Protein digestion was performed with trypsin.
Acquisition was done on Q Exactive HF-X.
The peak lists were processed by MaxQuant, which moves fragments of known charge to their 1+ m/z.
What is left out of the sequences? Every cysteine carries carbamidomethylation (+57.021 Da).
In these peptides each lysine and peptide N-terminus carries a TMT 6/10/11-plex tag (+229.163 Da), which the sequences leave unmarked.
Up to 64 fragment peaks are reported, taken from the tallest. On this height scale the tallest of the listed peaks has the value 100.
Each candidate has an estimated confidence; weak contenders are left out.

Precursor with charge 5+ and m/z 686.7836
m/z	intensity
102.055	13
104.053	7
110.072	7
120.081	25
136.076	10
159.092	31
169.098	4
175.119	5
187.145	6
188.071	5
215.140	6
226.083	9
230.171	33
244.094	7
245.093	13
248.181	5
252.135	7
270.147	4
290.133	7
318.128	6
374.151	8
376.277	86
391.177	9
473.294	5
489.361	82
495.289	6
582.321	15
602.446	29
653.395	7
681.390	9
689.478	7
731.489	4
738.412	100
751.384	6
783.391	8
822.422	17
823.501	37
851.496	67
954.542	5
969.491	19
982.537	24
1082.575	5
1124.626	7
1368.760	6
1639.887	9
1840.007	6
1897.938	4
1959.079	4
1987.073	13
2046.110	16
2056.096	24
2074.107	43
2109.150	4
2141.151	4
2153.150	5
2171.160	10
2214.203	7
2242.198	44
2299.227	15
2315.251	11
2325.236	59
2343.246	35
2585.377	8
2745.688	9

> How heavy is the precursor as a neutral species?
It comes to 3428.882 Da, via (m/z − 1.00728) × 5.

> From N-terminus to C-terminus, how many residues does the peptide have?
23 residues in total.

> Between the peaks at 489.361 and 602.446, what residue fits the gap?
The distance between the peaks is 113.085, which fits the residue mass of leucine or isoleucine (L/I), 113.084.

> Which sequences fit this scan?
1. FYQDLKDRDVTFSPATIENELIK 99%

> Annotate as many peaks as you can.
Imm-E (102.055) | Imm-F (120.081) | Imm-Y (136.076) | internal-PA (169.098) | internal-TI-CO (187.145) | internal-TI (215.140) | whole tag (230.171) | internal-QD (244.094) | internal-PAT-H2O (252.135) | internal-PAT (270.147) | y1 (376.277) | internal-KD (473.294) | y2 (489.361) | y3 (602.446) | y4 (731.489) | b4 (783.391) | b7 (1368.760) | b9 (1639.887) | b11 (1840.007) | a12 (1959.079) | b12 (1987.073) | a13 (2046.110) | b13-H2O (2056.096) | b13 (2074.107) | b14-H2O (2153.150) | b14 (2171.160) | a15 (2214.203) | b15 (2242.198) | a16 (2315.251) | b16-H2O (2325.236) | b16 (2343.246) | b18 (2585.377)

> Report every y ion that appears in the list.
y1, y2, y3 and y4.

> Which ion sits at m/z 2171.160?
m/z: 2171.160 | Ion: b14 | Description: the first 14 residues (FYQDLKDRDVTFSP), charge 1+

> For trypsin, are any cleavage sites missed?
2 missed, following K6 and R8.

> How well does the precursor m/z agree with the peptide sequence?
m/z calculated: 686.7833. Resulting error: +0.5 ppm.